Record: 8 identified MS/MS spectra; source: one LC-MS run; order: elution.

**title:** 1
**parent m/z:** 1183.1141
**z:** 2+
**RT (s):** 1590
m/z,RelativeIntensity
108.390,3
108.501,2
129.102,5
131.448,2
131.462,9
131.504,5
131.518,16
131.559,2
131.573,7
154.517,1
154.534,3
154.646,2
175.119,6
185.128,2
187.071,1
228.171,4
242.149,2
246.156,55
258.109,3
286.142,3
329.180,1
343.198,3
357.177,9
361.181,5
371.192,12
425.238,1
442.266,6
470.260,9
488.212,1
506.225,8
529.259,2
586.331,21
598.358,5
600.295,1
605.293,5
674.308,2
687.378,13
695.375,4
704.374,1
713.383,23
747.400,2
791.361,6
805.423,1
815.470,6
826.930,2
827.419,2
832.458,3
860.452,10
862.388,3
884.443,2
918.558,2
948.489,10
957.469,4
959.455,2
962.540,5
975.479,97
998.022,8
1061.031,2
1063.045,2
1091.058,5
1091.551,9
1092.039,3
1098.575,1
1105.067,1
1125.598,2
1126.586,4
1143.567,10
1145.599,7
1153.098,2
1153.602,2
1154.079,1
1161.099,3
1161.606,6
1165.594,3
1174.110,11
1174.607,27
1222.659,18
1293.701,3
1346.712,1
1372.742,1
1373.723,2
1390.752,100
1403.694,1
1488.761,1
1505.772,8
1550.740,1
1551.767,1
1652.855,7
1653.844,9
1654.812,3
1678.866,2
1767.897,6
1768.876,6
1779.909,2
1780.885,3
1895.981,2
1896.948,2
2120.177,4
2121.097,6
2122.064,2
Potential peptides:
#1 IAGEVKDFDPAPYFKTPKDAR - 99%
PTMs: none | Calculated monoisotopic mass: 2364.2114 Da | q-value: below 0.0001
Matched peaks:
- y1, 175.119
- b2, 185.128
- internal-GE, 187.071
- internal-VK, 228.171
- b3, 242.149
- y2, 246.156
- internal-AGE, 258.109
- internal-GEV, 286.142
- a4, 343.198
- internal-AGEV, 357.177
- y3, 361.181
- b4, 371.192
- a5, 442.266
- b5, 470.260
- internal-KDFD, 506.225
- y5, 586.331
- b6, 598.358
- y6, 687.378
- b7-18, 695.375
- internal-PAPYFK, 704.374
- b7, 713.383
- y7, 815.470
- y14^2+, 826.930
- a8, 832.458
- b8, 860.452
- y15^2+, 884.443
- y16^2+, 948.489
- b9-18, 957.469
- y8, 962.540
- b9, 975.479
- y17^2+, 998.022
- y19^2+, 1091.058
- y19^2+ isotope, 1091.551
- y9, 1125.598
- y20^2+, 1126.586
- b11, 1143.567
- precursor-18^2+, 1174.110
- precursor-17^2+, 1174.607
- y10, 1222.659
- y11, 1293.701
- y12-18, 1372.742
- y12-17, 1373.723
- y12, 1390.752
- b13, 1403.694
- y13-17, 1488.761
- y13, 1505.772
- b14, 1550.740
- y14, 1652.855
- b15, 1678.866
- y15, 1767.897
- b16, 1779.909
- y16, 1895.981

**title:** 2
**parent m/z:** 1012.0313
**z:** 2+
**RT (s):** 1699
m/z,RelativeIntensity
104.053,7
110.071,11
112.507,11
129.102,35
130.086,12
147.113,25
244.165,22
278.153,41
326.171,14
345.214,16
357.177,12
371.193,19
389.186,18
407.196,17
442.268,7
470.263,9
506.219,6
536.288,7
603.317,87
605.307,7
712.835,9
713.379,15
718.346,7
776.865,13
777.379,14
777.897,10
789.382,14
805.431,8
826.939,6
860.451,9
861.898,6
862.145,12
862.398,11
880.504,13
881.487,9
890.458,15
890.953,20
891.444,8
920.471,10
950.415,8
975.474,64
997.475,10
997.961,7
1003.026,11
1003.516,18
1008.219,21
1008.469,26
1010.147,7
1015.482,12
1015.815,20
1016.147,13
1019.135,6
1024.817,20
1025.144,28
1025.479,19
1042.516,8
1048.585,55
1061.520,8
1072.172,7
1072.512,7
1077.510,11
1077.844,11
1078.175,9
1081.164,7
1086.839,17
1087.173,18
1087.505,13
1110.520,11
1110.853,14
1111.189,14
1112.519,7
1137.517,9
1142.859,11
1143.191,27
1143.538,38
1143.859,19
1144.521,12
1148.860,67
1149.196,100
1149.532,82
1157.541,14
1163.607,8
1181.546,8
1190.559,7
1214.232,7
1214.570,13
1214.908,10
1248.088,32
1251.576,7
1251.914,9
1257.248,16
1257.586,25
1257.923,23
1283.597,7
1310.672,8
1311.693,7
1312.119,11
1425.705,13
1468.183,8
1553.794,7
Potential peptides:
#1 IAGEVKDFDPAPYFKTPK - 99%
PTMs: none | Calculated monoisotopic mass: 2022.0462 Da | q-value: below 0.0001
Matched peaks:
- y1-18, 129.102
- y1-17, 130.086
- y1, 147.113
- y2, 244.165
- y3, 345.214
- internal-AGEV, 357.177
- b4, 371.193
- a5, 442.268
- b5, 470.263
- internal-PYFK, 536.288
- b7, 713.379
- y14^2+, 826.939
- b8, 860.451
- y7, 880.504
- b16^2+, 890.458
- b16^2+ isotope, 890.953
- y15^2+, 891.444
- b9, 975.474
- precursor-18^2+, 1003.026
- precursor-17^2+, 1003.516
- y9, 1048.585
- b10, 1072.512
- y10, 1163.607
- y11, 1310.672
- y12, 1425.705
- y13, 1553.794

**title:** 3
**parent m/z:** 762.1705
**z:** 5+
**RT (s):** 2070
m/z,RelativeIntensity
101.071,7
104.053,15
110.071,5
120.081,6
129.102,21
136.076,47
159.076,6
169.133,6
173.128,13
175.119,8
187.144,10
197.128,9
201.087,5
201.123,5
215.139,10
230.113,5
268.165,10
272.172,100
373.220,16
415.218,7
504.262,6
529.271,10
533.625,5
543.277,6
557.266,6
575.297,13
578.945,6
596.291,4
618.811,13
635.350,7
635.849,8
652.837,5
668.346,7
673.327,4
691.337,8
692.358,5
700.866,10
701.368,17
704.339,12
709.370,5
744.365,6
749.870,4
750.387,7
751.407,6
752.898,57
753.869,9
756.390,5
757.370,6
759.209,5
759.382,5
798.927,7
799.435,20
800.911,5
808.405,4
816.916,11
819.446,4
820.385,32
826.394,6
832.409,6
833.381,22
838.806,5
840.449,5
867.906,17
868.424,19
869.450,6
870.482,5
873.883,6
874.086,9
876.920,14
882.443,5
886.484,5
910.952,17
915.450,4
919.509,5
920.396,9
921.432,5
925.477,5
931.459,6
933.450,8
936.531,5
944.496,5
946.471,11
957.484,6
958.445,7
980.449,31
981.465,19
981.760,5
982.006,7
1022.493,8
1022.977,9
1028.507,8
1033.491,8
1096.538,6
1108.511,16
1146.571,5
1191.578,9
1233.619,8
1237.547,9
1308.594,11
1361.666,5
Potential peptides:
#1 SAAFDKAEPPKAYGSMTYAGMQSLIYANVDKNDPR - 99%
PTMs: none | Calculated monoisotopic mass: 3805.8080 Da | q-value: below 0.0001
Matched peaks:
- imm. Q, 101.071
- imm. M, 104.053
- imm. F, 120.081
- imm. Y, 136.076
- b2, 159.076
- internal-SL-28, 173.128
- y1, 175.119
- internal-AE, 201.087
- internal-SL, 201.123
- b3, 230.113
- y2, 272.172
- y10^2+, 596.291
- y11^2+, 652.837
- b7-18, 673.327
- b7, 691.337
- y12-17^2+, 700.866
- y12^2+, 709.370
- y6, 744.365
- y13^2+, 752.898
- y14-17^2+, 808.405
- y14^2+, 816.916
- b8, 820.385
- b16^2+, 826.394
- b17-18^2+, 867.906
- b17^2+, 876.920
- y15^2+, 882.443
- y16^2+, 910.952
- y17^2+, 946.471
- y8, 957.484
- b18^2+, 958.445
- b20^2+, 1022.493
- y9, 1028.507
- y10, 1191.578
Probably co-isolated: LTAEQFEEAMTPR [z=2] - b2 215.139, y3 373.220, b4 415.218, y4 504.262, b5 543.277, y5 575.297, y6 704.339, y7 833.381, y8 980.449, y9 1108.511, y10 1237.547, y11 1308.594

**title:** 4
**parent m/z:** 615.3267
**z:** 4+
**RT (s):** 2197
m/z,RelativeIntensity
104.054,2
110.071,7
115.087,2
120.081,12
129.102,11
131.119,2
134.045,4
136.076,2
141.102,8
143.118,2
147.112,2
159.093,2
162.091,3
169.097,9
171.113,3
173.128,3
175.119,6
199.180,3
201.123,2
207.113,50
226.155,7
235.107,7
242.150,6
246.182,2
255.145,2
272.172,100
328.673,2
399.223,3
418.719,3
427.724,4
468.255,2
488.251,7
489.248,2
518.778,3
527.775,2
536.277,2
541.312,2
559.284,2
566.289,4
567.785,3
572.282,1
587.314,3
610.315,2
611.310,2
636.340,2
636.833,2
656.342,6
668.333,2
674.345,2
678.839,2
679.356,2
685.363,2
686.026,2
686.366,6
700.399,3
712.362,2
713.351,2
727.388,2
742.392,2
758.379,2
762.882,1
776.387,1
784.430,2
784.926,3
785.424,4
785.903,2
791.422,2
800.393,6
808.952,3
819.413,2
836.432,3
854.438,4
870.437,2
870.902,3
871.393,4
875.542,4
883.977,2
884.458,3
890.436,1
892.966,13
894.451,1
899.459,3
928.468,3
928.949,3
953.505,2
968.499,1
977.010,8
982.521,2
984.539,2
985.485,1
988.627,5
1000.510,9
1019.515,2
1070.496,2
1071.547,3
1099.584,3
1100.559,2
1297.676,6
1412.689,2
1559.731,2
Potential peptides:
#1 SFPAPKFDPTVTVSFHLTVDPR - 90%
PTMs: none | Calculated monoisotopic mass: 2457.2692 Da | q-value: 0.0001
Matched peaks:
- imm. H, 110.071
- imm. F, 120.081
- internal-PA-28, 141.102
- internal-PA, 169.097
- internal-TV-28, 173.128
- y1, 175.119
- internal-TV, 201.123
- a2, 207.113
- internal-PK, 226.155
- b2, 235.107
- y2-17, 255.145
- y2, 272.172
- internal-PTVT, 399.223
- y4-18, 468.255
- internal-PKFD, 488.251
- y9-17^2+, 527.775
- y9^2+, 536.277
- internal-PAPKF, 541.312
- y5, 587.314
- b6-17, 611.310
- y11^2+, 636.340
- internal-PAPKFD, 656.342
- b13-18^2+, 685.363
- y18^3+, 686.026
- y6, 700.399
- y13-18^2+, 727.388
- b7-17, 758.379
- y14^2+, 784.926
- y14^2+ isotope, 785.424
- b8, 890.436
- y8, 984.539
- y9, 1071.547

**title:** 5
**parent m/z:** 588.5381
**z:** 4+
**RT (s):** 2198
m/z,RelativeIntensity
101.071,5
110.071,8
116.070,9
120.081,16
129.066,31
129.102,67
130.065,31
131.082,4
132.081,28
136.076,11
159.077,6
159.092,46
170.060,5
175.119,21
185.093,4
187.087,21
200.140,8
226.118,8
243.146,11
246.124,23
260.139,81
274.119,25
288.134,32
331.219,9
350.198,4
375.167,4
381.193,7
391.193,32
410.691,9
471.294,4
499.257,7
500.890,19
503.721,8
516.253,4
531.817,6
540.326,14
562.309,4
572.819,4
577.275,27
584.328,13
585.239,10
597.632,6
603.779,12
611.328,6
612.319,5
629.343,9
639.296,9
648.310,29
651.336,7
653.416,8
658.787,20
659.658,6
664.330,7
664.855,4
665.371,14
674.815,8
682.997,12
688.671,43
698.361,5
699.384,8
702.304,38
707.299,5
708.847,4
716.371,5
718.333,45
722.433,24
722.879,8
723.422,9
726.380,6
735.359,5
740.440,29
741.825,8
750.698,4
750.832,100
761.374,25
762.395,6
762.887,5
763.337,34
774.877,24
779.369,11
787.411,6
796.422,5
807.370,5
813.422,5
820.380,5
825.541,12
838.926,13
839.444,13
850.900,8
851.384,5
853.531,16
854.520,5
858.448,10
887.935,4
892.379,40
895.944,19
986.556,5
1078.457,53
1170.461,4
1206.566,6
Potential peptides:
#1 TWSWNKLSAAKWEDAWSER - 99%
PTMs: none | Calculated monoisotopic mass: 2350.1131 Da | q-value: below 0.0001
Matched peaks:
- imm. W, 159.092
- y1, 175.119
- a2, 260.139
- b2, 288.134
- b3, 375.167
- y3, 391.193
- internal-SWNK, 516.253
- y4, 577.275
- y15^3+, 597.632
- y9^2+, 603.779
- y10^2+, 639.296
- y5, 648.310
- y16^3+, 659.658
- y11^2+, 674.815
- y17^3+, 688.671
- y12^2+, 718.333
- y18^3+, 750.698
- y6, 763.337
- y13^2+, 774.877
- y14^2+, 838.926
- b15^2+, 887.935
- y7, 892.379
- y15^2+, 895.944
- y8, 1078.457

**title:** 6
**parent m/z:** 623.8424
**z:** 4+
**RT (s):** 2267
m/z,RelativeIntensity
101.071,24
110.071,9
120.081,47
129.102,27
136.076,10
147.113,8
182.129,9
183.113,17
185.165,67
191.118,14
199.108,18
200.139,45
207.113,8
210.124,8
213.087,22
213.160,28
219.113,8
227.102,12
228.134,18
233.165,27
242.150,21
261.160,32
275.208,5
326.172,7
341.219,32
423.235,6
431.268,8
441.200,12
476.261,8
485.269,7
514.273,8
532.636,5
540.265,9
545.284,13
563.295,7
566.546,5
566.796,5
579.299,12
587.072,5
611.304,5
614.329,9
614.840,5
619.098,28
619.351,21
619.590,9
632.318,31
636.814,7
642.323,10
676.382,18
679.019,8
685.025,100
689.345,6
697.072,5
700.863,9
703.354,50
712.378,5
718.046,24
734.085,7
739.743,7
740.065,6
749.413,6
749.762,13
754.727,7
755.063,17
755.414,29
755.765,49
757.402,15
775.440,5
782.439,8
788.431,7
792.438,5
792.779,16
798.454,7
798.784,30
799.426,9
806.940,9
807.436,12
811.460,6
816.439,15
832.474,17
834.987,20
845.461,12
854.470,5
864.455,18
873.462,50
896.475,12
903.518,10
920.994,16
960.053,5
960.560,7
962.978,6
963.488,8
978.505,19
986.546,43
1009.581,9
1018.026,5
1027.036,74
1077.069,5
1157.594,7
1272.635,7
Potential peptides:
#1 VLQVPDIDVLKDMGHGVLMERK - 99%
PTMs: none | Calculated monoisotopic mass: 2491.3291 Da | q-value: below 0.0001
Matched peaks:
- imm. Q, 101.071
- imm. H, 110.071
- y1-18, 129.102
- y1, 147.113
- a2, 185.165
- b2, 213.160
- internal-PDI, 326.172
- b3, 341.219
- internal-PDID, 441.200
- y8-18^2+, 476.261
- y8^2+, 485.269
- internal-PDIDV, 540.265
- y4-18, 545.284
- y4, 563.295
- y10^2+, 579.299
- y16^3+, 614.329
- precursor-17^4+, 619.590
- y11^2+, 636.814
- y5, 676.382
- y18^3+, 685.025
- y12^2+, 700.863
- y19^3+, 718.046
- y13^2+, 757.402
- y6, 775.440
- y14^2+, 806.940
- y14^2+ isotope, 807.436
- y7, 832.474
- y15^2+, 864.455
- y16^2+, 920.994
- y17^2+, 978.505
- y18-18^2+, 1018.026
- y18^2+, 1027.036
- y10, 1157.594
- y11, 1272.635

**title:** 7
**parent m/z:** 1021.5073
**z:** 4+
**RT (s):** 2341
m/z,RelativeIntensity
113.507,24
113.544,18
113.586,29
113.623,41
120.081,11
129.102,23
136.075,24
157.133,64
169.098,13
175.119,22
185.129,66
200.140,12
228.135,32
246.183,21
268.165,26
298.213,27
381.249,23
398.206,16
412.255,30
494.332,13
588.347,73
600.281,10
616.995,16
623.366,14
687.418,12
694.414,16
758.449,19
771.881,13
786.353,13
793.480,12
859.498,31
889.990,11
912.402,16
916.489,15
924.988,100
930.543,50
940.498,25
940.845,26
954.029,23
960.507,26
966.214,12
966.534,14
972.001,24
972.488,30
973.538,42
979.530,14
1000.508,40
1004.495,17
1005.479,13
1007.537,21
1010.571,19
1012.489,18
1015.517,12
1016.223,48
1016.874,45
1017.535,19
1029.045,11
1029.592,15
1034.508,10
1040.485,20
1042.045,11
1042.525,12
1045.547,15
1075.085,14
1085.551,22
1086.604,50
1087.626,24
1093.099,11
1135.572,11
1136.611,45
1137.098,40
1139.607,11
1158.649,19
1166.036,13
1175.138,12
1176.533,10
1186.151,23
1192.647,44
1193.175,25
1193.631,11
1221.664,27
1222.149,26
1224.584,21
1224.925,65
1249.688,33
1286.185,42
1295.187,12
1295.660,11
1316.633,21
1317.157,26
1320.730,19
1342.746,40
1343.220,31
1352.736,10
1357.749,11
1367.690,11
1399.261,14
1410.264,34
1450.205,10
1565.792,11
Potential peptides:
#1 AILNPGDEVLYHEPCYVSYAPSVNMAYGVATAVPTSKR - 90%
PTMs: none | Calculated monoisotopic mass: 4081.9918 Da | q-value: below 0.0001
Matched peaks:
- imm. Y, 136.075
- a2, 157.133
- y1, 175.119
- b2, 185.129
- internal-GVA, 228.135
- internal-AVP, 268.165
- b3, 298.213
- internal-PSVN, 398.206
- b4, 412.255
- y5, 588.347
- internal-PSVNMA, 600.281
- y18^3+, 616.995
- y6, 687.418
- y7, 758.449
- y8, 859.498
- y18^2+, 924.988
- y9, 930.543
- y19^2+, 960.507
- y10, 1029.592
- y20^2+, 1042.045
- y21^2+, 1085.551
- y34^3+, 1224.584
- y34^3+ isotope, 1224.925
- y12, 1249.688
- b24^2+, 1316.633
- y13, 1320.730
- y15, 1565.792

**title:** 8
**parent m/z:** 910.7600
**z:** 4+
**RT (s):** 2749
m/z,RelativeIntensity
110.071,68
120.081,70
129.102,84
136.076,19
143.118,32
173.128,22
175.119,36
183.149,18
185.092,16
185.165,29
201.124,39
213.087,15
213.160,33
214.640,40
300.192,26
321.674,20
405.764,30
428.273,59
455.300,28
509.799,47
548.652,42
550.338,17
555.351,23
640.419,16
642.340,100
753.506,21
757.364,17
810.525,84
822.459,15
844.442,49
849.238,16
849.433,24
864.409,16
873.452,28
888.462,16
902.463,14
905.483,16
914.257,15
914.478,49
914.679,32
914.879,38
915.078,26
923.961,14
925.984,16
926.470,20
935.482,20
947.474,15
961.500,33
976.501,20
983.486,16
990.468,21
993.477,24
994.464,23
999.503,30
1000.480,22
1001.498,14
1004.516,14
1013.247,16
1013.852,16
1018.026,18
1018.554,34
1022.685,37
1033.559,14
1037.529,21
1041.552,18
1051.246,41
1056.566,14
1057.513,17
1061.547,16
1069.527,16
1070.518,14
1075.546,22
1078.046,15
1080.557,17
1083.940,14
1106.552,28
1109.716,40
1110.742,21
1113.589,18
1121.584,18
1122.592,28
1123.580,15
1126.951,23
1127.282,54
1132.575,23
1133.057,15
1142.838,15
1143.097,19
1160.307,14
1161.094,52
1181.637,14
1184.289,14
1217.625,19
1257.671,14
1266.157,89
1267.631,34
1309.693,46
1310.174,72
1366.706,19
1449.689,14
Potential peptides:
#1 RIVITGIGVISPLGNDLASTWEAMKAGRSGIDTIK - 90%
PTMs: none | Calculated monoisotopic mass: 3638.9818 Da | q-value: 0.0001
Matched peaks:
- y1-18, 129.102
- internal-VIS, 300.192
- b8^2+, 405.764
- b9^2+, 455.300
- b11^2+, 555.351
- b6, 640.419
- b7, 753.506
- b8, 810.525
- y24^3+, 844.442
- y25^3+, 873.452
- y17^2+, 925.984
- y18^2+, 961.500
- y19^2+, 1018.026
- b10, 1022.685
- y20^2+, 1075.546
- b11, 1109.716
- y21-18^2+, 1123.580
- y21^2+, 1132.575
- y22^2+, 1161.094
- y23^2+, 1217.625
- y24^2+, 1266.157
- y25^2+, 1309.693

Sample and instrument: The sample comes from Akkermansia muciniphila ATCC BAA-835. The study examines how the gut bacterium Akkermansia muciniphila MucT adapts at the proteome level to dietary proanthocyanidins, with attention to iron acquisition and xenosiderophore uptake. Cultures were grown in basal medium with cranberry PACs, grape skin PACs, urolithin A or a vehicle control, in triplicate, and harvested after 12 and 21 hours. Sample conditions: strain: MucT (ATCC BAA-835); material: cells; medium: basal medium; treatment: vehicle control; time: 21 h. Proteins were proteolysed with trypsin. MS/MS on Orbitrap Exploris 480, fragmentation by HCD.